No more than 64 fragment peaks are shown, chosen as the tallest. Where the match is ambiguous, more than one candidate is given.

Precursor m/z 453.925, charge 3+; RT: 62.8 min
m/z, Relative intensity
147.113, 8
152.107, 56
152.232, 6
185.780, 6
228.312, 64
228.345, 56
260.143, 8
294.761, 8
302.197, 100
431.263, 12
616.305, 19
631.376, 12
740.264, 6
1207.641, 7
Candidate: SRVSEGLSLAGGVK
Probability correct: 0.90
Close rivals: none
Mods: none
Protein: PilA1 (pilA1, D4P8A2)
Position in protein: 38-51
Species: Kingella kingae
Stretches of unproven order: S1-G6, S8-L9, A10-G11, G12-V13
Peak identities: 147.11 y1+, 152.11 y3++, 431.26 y5+, 616.31 b6+, 631.38 y7+

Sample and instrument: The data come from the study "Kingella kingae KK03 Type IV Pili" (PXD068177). The sample was prepared from Kingella kingae PYKK081. Sample conditions: strain: KK03; genotype: wild type; material: purified type IV pili; medium: chocolate agar. Proteolysis: trypsin. Tandem mass spectra were obtained on Orbitrap Exploris 480.